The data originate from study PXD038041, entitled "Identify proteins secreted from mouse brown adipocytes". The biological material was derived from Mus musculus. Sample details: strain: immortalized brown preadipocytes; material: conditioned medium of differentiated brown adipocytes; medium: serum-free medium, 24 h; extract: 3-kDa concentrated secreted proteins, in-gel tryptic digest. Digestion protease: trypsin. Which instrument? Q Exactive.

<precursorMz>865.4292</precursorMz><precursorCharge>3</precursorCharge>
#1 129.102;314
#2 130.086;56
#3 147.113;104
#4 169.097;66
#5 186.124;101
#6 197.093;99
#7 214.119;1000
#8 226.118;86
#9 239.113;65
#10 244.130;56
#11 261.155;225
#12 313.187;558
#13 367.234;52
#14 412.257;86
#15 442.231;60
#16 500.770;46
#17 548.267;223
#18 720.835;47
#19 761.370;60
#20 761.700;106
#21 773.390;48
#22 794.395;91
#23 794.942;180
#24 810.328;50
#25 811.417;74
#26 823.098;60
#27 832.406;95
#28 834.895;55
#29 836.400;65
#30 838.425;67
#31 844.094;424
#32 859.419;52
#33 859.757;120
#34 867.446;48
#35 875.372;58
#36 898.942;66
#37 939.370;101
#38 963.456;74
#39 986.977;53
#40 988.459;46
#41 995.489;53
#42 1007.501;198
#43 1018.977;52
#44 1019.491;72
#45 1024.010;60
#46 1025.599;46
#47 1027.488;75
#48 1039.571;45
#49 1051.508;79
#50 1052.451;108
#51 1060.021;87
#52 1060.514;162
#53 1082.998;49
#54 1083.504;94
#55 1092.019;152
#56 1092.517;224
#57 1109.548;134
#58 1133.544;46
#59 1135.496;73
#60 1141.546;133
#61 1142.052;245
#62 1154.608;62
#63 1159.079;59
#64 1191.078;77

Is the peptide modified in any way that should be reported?
Yes. Reportable: oxidation on M13 and oxidation on M16.

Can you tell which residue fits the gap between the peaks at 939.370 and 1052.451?
That is a gap of 113.081, so it matches leucine or isoleucine (L/I) (residue mass 113.084).

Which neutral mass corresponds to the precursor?
By the relation M = (m/z − 1.00728) × 3, M is 2593.266 Da.

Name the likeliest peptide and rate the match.
VNVVEQEKIDKLM[+15.9949]IEM[+15.9949]DGTENK
Reliability: 99%

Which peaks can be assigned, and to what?
129.10 [y1-H2O]; 130.09 [y1-NH3]; 147.11 [y1]; 186.12 [a2]; 197.09 [b2-NH3]; 214.12 [b2]; 244.13 [y2-NH3]; 261.16 [y2]; 313.19 [b3]; 412.26 [b4]; 442.23 [internal-NVVE]; 548.27 [y5]; 720.84 [y12^2+]; 761.37 [y19^3+]; 761.70 [y19^3+ M+1]; 794.40 [y20^3+]; 810.33 [y7]; 832.41 [y21^3+]; 834.90 [y14^2+]; 844.09 [precursor-CH4SO^3+]; 859.42 [precursor-H2O^3+]; 859.76 [precursor-NH3^3+]; 875.37 [y8-CH4SO]; 898.94 [y15^2+]; 939.37 [y8]; 963.46 [y16^2+]; 988.46 [y9-CH4SO]; 995.49 [y17-CH4SO^2+]; 1018.98 [y17-NH3^2+]; 1024.01 [b17^2+]; 1027.49 [y17^2+]; 1039.57 [b9]; 1052.45 [y9]; 1083.00 [y18-H2O^2+]; 1083.50 [y18-NH3^2+]; 1092.02 [y18^2+]; 1092.52 [y18^2+ M+1]; 1109.55 [y19-CH4SO^2+]; 1135.50 [y10-CH4SO]; 1141.55 [y19^2+]; 1142.05 [y19^2+ M+1]; 1154.61 [b10]; 1159.08 [y20-CH4SO^2+]; 1191.08 [y20^2+]